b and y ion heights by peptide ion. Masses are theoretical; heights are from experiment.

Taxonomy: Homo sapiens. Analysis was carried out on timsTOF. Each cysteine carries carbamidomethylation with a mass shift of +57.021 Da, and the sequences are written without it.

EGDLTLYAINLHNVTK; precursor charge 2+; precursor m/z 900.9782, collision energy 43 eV
248.160 79 y(2)
415.182 56 b(4)
461.272 99 y(4)
711.415 66 y(6)
825.458 69 y(7)
863.415 93 b(8)
938.542 82 y(8)
1009.579 62 y(9)
1172.642 100 y(10)
1285.726 88 y(11)

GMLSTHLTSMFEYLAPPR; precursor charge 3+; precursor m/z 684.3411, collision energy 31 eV
272.172 24 y(2)
369.224 100 y(3)
423.229 12 y(7)(2+)
440.262 70 y(4)
464.731 24 b(9)(2+)
530.252 12 b(10)(2+)
553.346 71 y(5)
603.786 30 b(11)(2+)
627.292 31 b(6)
668.307 26 b(12)(2+)
716.409 55 y(6)
740.376 20 b(7)
749.839 38 b(13)(2+)
781.395 26 y(13)(2+)
841.424 25 b(8)
841.899 35 b(15)(2+)
845.452 27 y(7)
928.456 17 b(9)
992.520 20 y(8)
1059.496 18 b(10)
1206.565 28 b(11)
1335.607 26 b(12)

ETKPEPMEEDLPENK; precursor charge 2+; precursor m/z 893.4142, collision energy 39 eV
487.251 78 y(4)
585.288 62 b(5)
600.335 74 y(5)
715.362 67 y(6)
844.405 30 y(7)
942.424 100 b(8)
1186.493 49 b(10)
1299.577 50 b(11)
1427.636 37 y(12)

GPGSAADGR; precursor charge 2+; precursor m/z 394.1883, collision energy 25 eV
212.103 88 b(3)
299.135 48 b(4)
489.242 90 y(5)
576.274 100 y(6)
613.258 27 b(8)
633.295 67 y(7)

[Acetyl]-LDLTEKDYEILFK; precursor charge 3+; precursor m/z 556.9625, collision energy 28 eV
294.181 91 y(2)
407.265 40 y(3)
520.349 87 y(4)
528.292 89 y(8)(2+)
592.814 57 y(9)(2+)
643.337 100 y(10)(2+)
649.392 73 y(5)
699.879 50 y(11)(2+)
757.393 93 y(12)(2+)
812.455 55 y(6)
927.482 72 y(7)
1055.577 31 y(8)
1184.620 29 y(9)

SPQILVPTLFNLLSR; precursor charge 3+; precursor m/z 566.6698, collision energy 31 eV
488.319 61 y(4)
539.319 100 b(5)
602.362 54 y(5)
638.387 35 b(6)
749.430 34 y(6)
862.515 48 y(7)
963.562 20 y(8)

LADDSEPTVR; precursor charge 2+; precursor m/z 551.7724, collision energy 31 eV
300.155 18 b(3)
375.235 20 y(3)
415.182 67 b(4)
472.288 100 y(4)
502.214 14 b(5)
601.330 20 y(5)
631.257 21 b(6)
688.362 94 y(6)
803.389 54 y(7)
829.357 11 b(8)
918.416 25 y(8)
989.453 39 y(9)

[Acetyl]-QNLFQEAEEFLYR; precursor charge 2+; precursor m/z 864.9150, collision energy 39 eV
285.119 29 b(2)
338.182 56 y(2)
398.203 100 b(3)
451.266 33 y(3)
545.272 18 b(4)
598.335 21 y(4)
673.330 40 b(5)
727.377 51 y(5)
802.373 16 b(6)
856.420 73 y(6)
927.457 44 y(7)
1002.453 50 b(8)
1056.500 42 y(8)
1131.495 18 b(9)
1184.558 20 y(9)
1331.627 14 y(10)
1444.711 26 y(11)

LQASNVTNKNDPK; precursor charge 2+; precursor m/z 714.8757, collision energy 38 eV
242.150 100 b(2)
244.166 66 y(2)
313.187 85 b(3)
359.193 30 y(3)
400.219 15 b(4)
473.235 23 y(4)
514.262 24 b(5)
601.330 43 y(5)
613.330 37 b(6)
714.378 34 b(7)
715.373 45 y(6)
816.421 32 y(7)
828.421 24 b(8)
915.489 23 y(8)
956.516 27 b(9)
1029.532 28 y(9)
1070.559 46 b(10)
1116.564 40 y(10)
1185.586 38 b(11)
1187.601 55 y(11)
1315.660 10 y(12)

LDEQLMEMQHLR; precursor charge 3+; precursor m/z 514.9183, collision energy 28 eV
358.161 40 b(3)
425.262 53 y(3)
472.726 100 y(7)(2+)
486.219 39 b(4)
529.268 24 y(8)(2+)
553.320 57 y(4)
593.297 35 y(9)(2+)
657.818 27 y(10)(2+)
684.361 36 y(5)
715.332 56 y(11)(2+)
813.404 14 y(6)
944.444 13 y(7)
1057.528 43 y(8)

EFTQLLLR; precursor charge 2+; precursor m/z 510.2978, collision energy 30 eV
277.118 36 b(2)
288.203 36 y(2)
401.287 42 y(3)
514.371 53 y(4)
642.430 44 y(5)
743.477 100 y(6)
890.546 22 y(7)

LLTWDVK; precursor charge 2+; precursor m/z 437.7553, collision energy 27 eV
227.175 45 b(2)
246.181 60 y(2)
361.208 93 y(3)
547.287 39 y(4)
648.335 99 y(5)
728.398 27 b(6)
761.419 100 y(6)

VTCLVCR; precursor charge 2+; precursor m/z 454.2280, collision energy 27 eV
335.150 60 y(2)
434.218 33 y(3)
547.302 100 y(4)
707.333 85 y(5)
733.337 51 b(6)
808.380 70 y(6)

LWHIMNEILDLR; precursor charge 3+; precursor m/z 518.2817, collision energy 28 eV
288.203 12 y(2)
315.203 20 y(5)(2+)
403.230 10 y(3)
437.230 29 b(3)
516.314 100 y(4)
519.266 22 b(8)(2+)
550.314 16 b(4)
627.337 33 y(10)(2+)
629.398 40 y(5)
681.354 61 b(5)
720.377 14 y(11)(2+)
758.441 27 y(6)
795.397 21 b(6)
924.440 14 b(7)
1003.524 9 y(8)
1037.524 9 b(8)